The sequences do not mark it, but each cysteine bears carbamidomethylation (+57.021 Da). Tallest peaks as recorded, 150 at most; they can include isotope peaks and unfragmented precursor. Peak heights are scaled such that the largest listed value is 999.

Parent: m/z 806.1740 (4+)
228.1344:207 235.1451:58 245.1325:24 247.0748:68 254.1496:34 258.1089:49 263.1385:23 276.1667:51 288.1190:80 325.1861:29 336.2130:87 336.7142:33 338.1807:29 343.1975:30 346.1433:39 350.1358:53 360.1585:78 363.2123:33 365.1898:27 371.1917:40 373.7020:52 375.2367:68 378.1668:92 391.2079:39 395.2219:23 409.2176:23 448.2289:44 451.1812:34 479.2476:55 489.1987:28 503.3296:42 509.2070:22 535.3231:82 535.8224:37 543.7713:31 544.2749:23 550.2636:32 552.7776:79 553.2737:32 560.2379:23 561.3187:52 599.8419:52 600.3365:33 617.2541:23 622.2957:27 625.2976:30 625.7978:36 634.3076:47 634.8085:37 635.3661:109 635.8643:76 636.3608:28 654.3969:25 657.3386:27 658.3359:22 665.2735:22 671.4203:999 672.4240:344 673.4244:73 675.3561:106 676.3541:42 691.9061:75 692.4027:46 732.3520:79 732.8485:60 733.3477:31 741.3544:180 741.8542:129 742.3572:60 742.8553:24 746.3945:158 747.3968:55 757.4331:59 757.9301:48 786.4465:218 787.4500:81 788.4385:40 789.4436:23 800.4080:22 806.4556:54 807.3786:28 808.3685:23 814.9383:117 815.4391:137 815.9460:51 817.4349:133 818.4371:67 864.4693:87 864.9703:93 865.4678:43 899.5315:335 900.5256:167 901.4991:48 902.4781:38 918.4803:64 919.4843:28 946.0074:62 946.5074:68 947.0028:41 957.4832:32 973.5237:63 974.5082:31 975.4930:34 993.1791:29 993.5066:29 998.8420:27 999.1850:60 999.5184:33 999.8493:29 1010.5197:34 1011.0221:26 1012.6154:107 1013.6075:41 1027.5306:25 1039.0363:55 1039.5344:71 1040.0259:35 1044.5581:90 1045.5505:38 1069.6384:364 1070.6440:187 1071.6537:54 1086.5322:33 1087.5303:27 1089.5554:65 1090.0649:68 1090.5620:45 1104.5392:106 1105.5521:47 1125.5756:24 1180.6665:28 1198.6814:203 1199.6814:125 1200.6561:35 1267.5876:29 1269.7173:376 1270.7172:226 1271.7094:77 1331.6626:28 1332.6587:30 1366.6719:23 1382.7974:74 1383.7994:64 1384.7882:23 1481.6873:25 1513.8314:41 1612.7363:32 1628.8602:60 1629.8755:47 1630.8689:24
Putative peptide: NLPVGHGLNAATGEYVDMIAEGIIDPAKVTR - 99%
PTMs: none; Mass error: +3.7 ppm; Backbone bonds with an ion: 24 of 30; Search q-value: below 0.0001; Source protein: Chaperonin GroEL (groL, A0ABY6I7C9); Protein's organism: Streptomyces peucetius; Measured neutral mass: 3220.667 Da; Order not fixed by the main ion series: N1-L2, V4-G7, P26-A27, T30-R31
Assignments: 671.42 -> y6, 1269.72 -> y12, 1069.64 -> y10, 672.42 -> y6 M+1, 899.53 -> y8, 1270.72 -> y12 M+1, 786.45 -> y7, 228.13 -> b2, 1198.68 -> y11, 1070.64 -> y10 M+1, 815.44 -> y15++ M+1, 1199.68 -> y11 M+1, 814.94 -> y15++, 635.37 -> y12++, 1012.62 -> y9, 675.36 -> b7, 864.97 -> y16++ M+1, 378.17 -> internal YVD, 1044.56 -> b11, 864.47 -> y16++, 336.21 -> y6++, 535.32 -> y10++, 787.45 -> y7 M+1, 288.12 -> internal TGE, 360.16 -> internal DMI, 1271.71 -> y12 M+2, 635.86 -> y12++ M+1, 691.91 -> y13++, 1382.80 -> y13, 673.42 -> y6 M+2, 1039.53 -> y19++ M+1, 946.51 -> y17++ M+1, 375.24 -> y3, 247.07 -> internal DM, 1090.06 -> y20++ M+1, 1089.56 -> y20++, 1383.80 -> y13 M+1, 973.52 -> b10, 946.01 -> y17++, 1628.86 -> y15, 999.19 -> y29+++ M+1, 757.43 -> y14++, 235.15 -> internal YV-CO, 1039.04 -> y19++, 1071.65 -> y10 M+2, 350.14 -> internal GEY, 599.84 -> y11++, 815.95 -> y15++ M+2, 276.17 -> y2, 258.11 -> internal AEG, 757.93 -> y14++ M+1, 1629.88 -> y15 M+1, 692.40 -> y13++ M+1, 1090.56 -> y20++ M+2, 448.23 -> internal PVGHG, 865.47 -> y16++ M+2, 676.35 -> b7 M+1, 503.33 -> y4, 1513.83 -> y14, 947.00 -> y17++ M+2, 788.44 -> b8, 371.19 -> internal IAEG, 346.14 -> internal VDM, 391.21 -> internal PVGH, 902.48 -> b9, 535.82 -> y10++ M+1, 1010.52 -> y18++, 254.15 -> internal PVG, 451.18 -> internal TGEY, 336.71 -> y6++ M+1, 999.52 -> y29+++ M+2, 1332.66 -> b14 M+1, 999.85 -> y29+++ M+3, 325.19 -> b3, 338.18 -> b7++, 1180.67 -> y11-H2O, 636.36 -> y12++ M+2, 1331.66 -> b14, 998.84 -> y29+++, 657.34 -> b7-H2O, 1011.02 -> y18++ M+1, 654.40 -> y6-NH3, 1027.53 -> b11-NH3, 1630.87 -> y15 M+2, 245.13 -> internal MI, 263.14 -> internal YV, 789.44 -> b8 M+1, 509.21 -> internal YVDM, 658.34 -> b7-H2O M+1

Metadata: The sample was prepared from Streptomyces peucetius subsp. caesius. The digestion used trypsin. Acquisition: HCD on Q Exactive HF.